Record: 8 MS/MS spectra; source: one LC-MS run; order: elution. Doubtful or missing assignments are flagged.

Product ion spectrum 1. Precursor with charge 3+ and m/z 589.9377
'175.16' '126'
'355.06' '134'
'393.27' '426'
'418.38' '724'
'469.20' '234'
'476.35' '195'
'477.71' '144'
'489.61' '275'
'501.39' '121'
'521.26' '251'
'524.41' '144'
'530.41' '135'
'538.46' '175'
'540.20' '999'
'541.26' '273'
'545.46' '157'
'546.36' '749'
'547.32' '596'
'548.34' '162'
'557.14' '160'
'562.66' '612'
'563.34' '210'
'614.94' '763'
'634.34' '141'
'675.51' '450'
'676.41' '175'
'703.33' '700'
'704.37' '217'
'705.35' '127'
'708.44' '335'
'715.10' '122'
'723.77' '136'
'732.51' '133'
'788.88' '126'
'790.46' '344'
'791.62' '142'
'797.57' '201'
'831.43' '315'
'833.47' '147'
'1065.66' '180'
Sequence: unknown
Measured neutral mass: 1766.791 Da

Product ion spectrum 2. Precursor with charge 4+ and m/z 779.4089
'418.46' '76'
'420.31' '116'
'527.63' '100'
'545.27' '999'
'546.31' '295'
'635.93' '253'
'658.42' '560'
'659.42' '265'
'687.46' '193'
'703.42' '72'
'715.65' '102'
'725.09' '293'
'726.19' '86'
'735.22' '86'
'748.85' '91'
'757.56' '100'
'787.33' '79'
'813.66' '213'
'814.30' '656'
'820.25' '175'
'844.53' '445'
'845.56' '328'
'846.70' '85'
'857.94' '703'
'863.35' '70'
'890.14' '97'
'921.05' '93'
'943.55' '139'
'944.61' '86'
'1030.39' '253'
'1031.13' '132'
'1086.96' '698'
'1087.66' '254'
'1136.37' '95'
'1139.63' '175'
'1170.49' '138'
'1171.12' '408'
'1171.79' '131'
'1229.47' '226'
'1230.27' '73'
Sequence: unknown
Measured neutral mass: 3113.606 Da

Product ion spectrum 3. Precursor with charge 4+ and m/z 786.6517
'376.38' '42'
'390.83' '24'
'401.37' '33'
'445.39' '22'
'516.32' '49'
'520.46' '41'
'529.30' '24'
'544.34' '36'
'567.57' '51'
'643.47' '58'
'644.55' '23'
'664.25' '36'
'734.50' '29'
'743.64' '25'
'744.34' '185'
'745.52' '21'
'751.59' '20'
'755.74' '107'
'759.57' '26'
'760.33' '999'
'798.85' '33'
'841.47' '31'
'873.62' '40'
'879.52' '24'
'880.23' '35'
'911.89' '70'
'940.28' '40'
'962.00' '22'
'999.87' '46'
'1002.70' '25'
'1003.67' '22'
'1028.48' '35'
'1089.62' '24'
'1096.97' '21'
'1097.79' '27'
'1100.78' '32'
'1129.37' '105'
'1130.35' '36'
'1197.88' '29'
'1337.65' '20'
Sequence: no confident match
Measured neutral mass: 3142.578 Da

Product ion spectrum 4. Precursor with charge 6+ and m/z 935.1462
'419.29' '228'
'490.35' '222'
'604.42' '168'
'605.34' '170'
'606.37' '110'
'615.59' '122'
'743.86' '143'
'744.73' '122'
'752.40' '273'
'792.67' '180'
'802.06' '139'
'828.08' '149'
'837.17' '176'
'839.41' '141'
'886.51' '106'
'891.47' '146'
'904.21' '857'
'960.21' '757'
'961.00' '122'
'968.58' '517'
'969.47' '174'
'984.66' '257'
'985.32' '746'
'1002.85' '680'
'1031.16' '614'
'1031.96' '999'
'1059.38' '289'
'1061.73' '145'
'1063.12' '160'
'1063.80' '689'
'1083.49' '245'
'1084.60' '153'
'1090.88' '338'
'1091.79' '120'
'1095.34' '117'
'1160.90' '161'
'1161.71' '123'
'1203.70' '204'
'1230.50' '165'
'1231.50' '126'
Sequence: unknown
Measured neutral mass: 5604.834 Da

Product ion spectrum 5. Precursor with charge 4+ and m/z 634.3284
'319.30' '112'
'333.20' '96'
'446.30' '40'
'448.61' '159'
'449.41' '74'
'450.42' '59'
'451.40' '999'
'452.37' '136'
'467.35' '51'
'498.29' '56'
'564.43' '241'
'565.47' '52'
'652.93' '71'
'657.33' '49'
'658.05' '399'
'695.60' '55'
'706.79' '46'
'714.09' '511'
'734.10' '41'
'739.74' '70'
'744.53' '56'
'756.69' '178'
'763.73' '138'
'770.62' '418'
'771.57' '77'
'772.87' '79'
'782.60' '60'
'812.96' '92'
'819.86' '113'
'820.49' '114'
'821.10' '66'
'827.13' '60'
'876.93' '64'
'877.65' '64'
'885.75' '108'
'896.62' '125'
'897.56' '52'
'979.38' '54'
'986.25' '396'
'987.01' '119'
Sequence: [iTRAQ8plex]-FSPDDELLASC[Carbamidomethyl]SADGTLK[iTRAQ8plex] (moderate, 80%); something else (very low, 20%)
Measured neutral mass: 2533.284 Da
Fragment matches: 451.40 y1, 564.43 y2, 333.20 y3^2, 657.33 y10^2, 714.09 y11^2, 986.25 b16^2, 820.49 y5-17, 770.62 y12^2 or b11^2, 565.47 y2 iso1

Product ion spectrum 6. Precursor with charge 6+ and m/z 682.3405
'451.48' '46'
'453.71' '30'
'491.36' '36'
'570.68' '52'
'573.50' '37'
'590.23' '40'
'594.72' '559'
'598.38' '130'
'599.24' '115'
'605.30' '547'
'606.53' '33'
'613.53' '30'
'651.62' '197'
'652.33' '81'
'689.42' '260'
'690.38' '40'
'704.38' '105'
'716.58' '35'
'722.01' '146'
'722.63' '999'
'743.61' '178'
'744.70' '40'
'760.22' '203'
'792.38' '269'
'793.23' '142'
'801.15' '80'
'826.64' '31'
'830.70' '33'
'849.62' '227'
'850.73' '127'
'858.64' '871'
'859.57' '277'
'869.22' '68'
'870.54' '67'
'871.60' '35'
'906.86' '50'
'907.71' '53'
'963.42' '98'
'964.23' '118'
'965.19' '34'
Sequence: [iTRAQ8plex]-NM[Oxidation]FHPM[Oxidation]DFEDDPLVLNEIREDLRVEC[Carbamidomethyl]SK[iTRAQ8plex] (moderate, 65%); something else (very low, 35%)
Measured neutral mass: 4087.999 Da
Fragment matches: 451.48 y1, 598.38 y7^2, 689.42 y14^3, 605.30 b7^2, 743.61 b9^2, 858.64 b11^2, 906.86 b12^2, 963.42 b13^2

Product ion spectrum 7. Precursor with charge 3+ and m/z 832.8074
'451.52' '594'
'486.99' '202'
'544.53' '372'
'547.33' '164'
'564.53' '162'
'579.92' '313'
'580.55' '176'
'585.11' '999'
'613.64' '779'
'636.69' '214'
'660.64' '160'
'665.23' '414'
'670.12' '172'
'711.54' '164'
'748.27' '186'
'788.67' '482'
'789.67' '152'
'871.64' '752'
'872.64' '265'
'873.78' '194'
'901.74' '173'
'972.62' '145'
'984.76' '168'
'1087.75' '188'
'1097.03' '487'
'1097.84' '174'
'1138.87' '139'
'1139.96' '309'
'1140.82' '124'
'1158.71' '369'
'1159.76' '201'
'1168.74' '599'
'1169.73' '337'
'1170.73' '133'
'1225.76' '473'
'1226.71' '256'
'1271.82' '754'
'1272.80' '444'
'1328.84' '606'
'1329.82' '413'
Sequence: [iTRAQ8plex]-ELLQLADALGPSIC[Carbamidomethyl]M[Oxidation]LK[iTRAQ8plex] (very high, 99%)
From protein: Uridine 5'-monophosphate synthase (Umps, A0ABK0M2N2); Residues: 265-281; Measured neutral mass: 2495.400 Da
Fragment matches: 451.52 y1, 564.53 y2, 711.54 y3, 871.64 y4, 984.76 y5, 1168.74 y7, 585.11 y7^2, 1225.76 y8, 613.64 y8^2, 670.12 y9^2, 660.64 b3, 788.67 b4, 901.74 b5, 972.62 b6, 486.99 b6^2, 1087.75 b7, 1158.71 b8, 579.92 b8^2, 1271.82 b9, 636.69 b9^2, 1328.84 b10, 665.23 b10^2, 748.27 b12-18^2, 789.67 b4 iso1, 872.64 y4 iso1, 1159.76 b8 iso1, 1169.73 y7 iso1, 1226.71 y8 iso1, 1272.80 b9 iso1, 1329.82 b10 iso1

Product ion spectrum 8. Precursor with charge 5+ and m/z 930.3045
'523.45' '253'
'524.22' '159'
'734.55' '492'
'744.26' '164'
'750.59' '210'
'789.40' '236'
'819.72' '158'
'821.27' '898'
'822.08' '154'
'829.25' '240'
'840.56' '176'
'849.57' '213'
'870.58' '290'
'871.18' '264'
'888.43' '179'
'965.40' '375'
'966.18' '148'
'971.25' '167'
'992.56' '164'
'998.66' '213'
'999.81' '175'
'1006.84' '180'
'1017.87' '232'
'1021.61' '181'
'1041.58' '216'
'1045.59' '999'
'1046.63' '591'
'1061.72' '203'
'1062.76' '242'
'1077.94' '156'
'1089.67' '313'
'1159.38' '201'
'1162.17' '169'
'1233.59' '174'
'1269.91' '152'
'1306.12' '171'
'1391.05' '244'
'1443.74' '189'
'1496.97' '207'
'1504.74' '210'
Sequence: none found
Measured neutral mass: 4646.486 Da

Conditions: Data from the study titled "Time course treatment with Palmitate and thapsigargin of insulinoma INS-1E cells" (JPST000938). Sample origin: Rattus rattus. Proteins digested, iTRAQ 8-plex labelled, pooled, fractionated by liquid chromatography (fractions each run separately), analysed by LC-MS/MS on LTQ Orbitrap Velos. Sample conditions: material: INS-1E insulinoma cells; strain: INS-1E. Digestion was done with trypsin. The spectra come from LTQ Orbitrap Velos, and fragmentation was by CID. Expect fragment mass errors of up to 0.5 m/z.